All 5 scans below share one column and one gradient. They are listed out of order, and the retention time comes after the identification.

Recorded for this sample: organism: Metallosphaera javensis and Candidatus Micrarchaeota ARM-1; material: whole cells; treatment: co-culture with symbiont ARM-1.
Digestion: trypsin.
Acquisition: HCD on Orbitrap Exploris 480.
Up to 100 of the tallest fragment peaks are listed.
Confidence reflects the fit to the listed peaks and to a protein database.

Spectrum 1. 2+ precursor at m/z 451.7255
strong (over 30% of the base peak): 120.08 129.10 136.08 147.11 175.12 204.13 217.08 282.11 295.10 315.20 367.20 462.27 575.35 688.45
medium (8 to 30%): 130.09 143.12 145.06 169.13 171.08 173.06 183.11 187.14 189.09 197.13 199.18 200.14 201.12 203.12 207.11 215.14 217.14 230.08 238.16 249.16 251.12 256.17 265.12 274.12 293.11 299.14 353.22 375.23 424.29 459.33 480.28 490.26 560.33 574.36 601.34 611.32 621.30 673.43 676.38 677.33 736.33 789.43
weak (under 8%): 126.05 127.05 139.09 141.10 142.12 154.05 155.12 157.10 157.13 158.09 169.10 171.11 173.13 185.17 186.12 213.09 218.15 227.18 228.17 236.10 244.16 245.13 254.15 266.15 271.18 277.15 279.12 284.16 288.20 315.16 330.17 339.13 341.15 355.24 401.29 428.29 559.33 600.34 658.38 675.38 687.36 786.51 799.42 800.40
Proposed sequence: GSFMIYGK - almost certain, 99%
Matched peaks: {"147.11": "y1 +K", "204.13": "y2 +G", "367.20": "y3 +Y", "480.28": "y4 +I", "611.32": "y5 +M", "145.06": "b2 +GS", "129.10": "y1-H2O", "130.09": "y1-NH3", "186.12": "y2-H2O", "127.05": "b2-H2O", "274.12": "b3-H2O", "120.08": "imm. F", "136.08": "imm. Y"}
Probably mixed in: DGGIMLPAK [z=2] - b2 173.06, y2 218.15, b3 230.08, y3 315.20, y4 428.29, y5 559.33
Elution time: 37.7 minutes

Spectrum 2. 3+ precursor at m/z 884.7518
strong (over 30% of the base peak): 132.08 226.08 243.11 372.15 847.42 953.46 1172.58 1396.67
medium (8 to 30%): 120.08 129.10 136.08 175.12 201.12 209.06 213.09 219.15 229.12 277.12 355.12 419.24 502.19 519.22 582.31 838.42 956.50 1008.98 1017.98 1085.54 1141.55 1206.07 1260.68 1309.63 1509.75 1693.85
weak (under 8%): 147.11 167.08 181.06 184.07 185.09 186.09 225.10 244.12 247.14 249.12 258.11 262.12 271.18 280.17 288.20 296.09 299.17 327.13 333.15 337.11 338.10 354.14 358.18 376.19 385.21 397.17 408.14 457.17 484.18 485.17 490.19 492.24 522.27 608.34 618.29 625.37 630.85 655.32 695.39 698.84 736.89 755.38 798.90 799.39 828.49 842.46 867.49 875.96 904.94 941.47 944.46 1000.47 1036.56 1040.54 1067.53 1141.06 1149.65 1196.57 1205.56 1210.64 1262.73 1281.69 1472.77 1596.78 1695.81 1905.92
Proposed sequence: NQEFVEPDPSLSHSENFLYMIR - almost certain, 99%
Matched peaks: {"175.12": "y1 +R", "288.20": "y2 +I", "419.24": "y3 +M", "582.31": "y4 +Y", "695.39": "y5 +L", "842.46": "y6 +F", "956.50": "y7 +N", "1085.54": "y8 +E", "1172.58": "y9 +S", "1309.63": "y10 +H", "655.32": "y10²⁺", "1396.67": "y11 +S", "698.84": "y11²⁺", "1509.75": "y12 +L", "755.38": "y12²⁺", "1596.78": "y13 +S", "798.90": "y13²⁺", "1693.85": "y14 +P", "847.42": "y14²⁺", "904.94": "y15²⁺ +D", "1905.92": "y16 +P", "953.46": "y16²⁺", "1017.98": "y17²⁺ +E", "1141.06": "y19²⁺ +FV", "1205.56": "y20²⁺ +E", "243.11": "b2 +NQ", "372.15": "b3 +E", "519.22": "b4 +F", "618.29": "b5 +V", "271.18": "y2-NH3", "838.42": "y14-H2O²⁺", "944.46": "y16-H2O²⁺", "1008.98": "y17-H2O²⁺", "1196.57": "y20-H2O²⁺", "225.10": "b2-H2O", "226.08": "b2-NH3", "354.14": "b3-H2O", "355.12": "b3-NH3", "502.19": "b4-NH3", "167.08": "PS-H2O internal", "185.09": "PS internal", "201.12": "SL internal", "213.09": "PD internal", "219.15": "FV-CO internal", "229.12": "VE internal", "247.14": "FV internal", "249.12": "EF-CO internal", "258.11": "QE internal", "262.12": "NF internal", "277.12": "EF internal", "358.18": "EFV-H2O internal", "376.19": "EFV internal", "385.21": "PSLS internal", "397.17": "PDPS internal", "522.27": "PSLSH internal", "120.08": "imm. F", "136.08": "imm. Y", "799.39": "y13²⁺ iso1", "1141.55": "y19²⁺ iso1", "1206.07": "y20²⁺ iso1"}
Elution time: 67.5 minutes

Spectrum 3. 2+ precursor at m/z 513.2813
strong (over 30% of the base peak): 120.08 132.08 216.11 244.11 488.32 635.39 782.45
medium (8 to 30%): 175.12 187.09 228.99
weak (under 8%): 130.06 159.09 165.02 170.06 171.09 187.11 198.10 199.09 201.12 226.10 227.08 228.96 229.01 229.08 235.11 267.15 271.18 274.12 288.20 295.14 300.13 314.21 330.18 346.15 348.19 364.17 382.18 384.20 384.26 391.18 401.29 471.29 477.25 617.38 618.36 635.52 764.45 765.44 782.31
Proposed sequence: GWFFSLLR - almost certain, 99%
Matched peaks: {"175.12": "y1 +R", "288.20": "y2 +L", "401.29": "y3 +L", "488.32": "y4 +S", "635.39": "y5 +F", "782.45": "y6 +F", "244.11": "b2 +GW", "391.18": "b3 +F", "271.18": "y2-NH3", "384.26": "y3-NH3", "471.29": "y4-NH3", "617.38": "y5-H2O", "618.36": "y5-NH3", "226.10": "b2-H2O", "216.11": "a2", "201.12": "SL internal", "235.11": "FS internal", "267.15": "FF-CO internal", "295.14": "FF internal", "314.21": "SLL internal", "330.18": "FSL-H2O internal", "348.19": "FSL internal", "364.17": "FFS-H2O internal", "382.18": "FFS internal", "120.08": "imm. F", "159.09": "imm. W"}
Elution time: 74.1 minutes

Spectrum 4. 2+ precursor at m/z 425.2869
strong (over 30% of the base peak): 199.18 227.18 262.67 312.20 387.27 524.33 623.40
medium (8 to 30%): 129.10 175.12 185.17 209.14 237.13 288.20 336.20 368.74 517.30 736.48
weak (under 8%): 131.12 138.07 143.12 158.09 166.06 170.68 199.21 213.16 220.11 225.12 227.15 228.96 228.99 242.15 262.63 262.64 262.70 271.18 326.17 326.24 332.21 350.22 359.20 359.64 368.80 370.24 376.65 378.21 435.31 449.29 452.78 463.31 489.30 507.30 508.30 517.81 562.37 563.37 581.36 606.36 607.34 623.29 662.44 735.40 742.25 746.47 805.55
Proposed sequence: LLVHVLR - almost certain, 99%
Matched peaks: {"175.12": "y1 +R", "288.20": "y2 +L", "387.27": "y3 +V", "524.33": "y4 +H", "262.67": "y4²⁺", "623.40": "y5 +V", "312.20": "y5²⁺", "736.48": "y6 +L", "368.74": "y6²⁺", "227.18": "b2 +LL", "326.24": "b3 +V", "562.37": "b5 +HV", "158.09": "y1-NH3", "271.18": "y2-NH3", "370.24": "y3-NH3", "507.30": "y4-NH3", "199.18": "a2", "185.17": "LV-CO internal", "209.14": "VH-CO internal", "213.16": "LV internal", "237.13": "VH internal", "336.20": "VHV internal", "350.22": "LVH internal", "449.29": "LVHV internal"}
Elution time: 30.3 minutes

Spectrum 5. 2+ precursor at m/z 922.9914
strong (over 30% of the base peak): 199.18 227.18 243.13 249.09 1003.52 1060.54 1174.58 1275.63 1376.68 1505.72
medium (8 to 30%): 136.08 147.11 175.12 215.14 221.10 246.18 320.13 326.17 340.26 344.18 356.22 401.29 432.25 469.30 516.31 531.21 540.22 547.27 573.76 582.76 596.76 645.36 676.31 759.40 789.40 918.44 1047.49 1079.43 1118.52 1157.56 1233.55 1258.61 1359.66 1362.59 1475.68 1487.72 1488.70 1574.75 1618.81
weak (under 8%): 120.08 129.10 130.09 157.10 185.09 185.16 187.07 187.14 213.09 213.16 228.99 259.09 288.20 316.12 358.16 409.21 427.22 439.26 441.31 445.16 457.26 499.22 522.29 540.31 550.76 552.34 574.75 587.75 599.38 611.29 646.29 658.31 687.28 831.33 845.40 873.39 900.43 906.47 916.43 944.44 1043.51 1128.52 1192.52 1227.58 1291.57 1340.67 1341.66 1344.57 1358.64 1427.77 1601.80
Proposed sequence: ILIETTNGPFNEDLLR - almost certain, 99%
Matched peaks: {"175.12": "y1 +R", "288.20": "y2 +L", "401.29": "y3 +L", "516.31": "y4 +D", "645.36": "y5 +E", "759.40": "y6 +N", "906.47": "y7 +F", "1003.52": "y8 +P", "1060.54": "y9 +G", "1174.58": "y10 +N", "1275.63": "y11 +T", "1376.68": "y12 +T", "1505.72": "y13 +E", "1618.81": "y14 +I", "227.18": "b2 +IL", "340.26": "b3 +I", "469.30": "b4 +E", "1043.51": "y9-NH3", "1157.56": "y10-NH3", "1258.61": "y11-NH3", "1359.66": "y12-NH3", "1487.72": "y13-H2O", "1488.70": "y13-NH3", "552.34": "b5-H2O", "199.18": "a2", "441.31": "a4", "215.14": "IE-CO internal", "243.13": "IE internal", "326.17": "IET-H2O internal", "344.18": "IET internal", "356.22": "LIE internal", "358.16": "EDL internal", "457.26": "LIET internal", "120.08": "imm. F"}
Elution time: 67.2 minutes